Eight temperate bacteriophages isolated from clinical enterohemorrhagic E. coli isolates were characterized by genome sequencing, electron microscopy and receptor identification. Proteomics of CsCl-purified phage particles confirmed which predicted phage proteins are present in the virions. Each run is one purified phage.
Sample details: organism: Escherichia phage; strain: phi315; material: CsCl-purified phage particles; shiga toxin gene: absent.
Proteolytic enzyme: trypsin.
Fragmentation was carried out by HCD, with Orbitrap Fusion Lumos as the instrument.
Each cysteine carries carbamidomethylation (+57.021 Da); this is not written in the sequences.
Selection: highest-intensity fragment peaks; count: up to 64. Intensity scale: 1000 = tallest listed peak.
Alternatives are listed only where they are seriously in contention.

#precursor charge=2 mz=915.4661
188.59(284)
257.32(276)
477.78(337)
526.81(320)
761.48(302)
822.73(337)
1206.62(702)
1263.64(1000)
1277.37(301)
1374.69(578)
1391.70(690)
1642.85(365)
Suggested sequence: GPQGVQGPAGPTGATGPAGPR
Probability correct: 60%
Measured neutral mass: 1828.918 Da
Assigned peaks:
mz,ion
1206.62,y14
1263.64,y15
1374.69,y16-NH3
1391.70,y16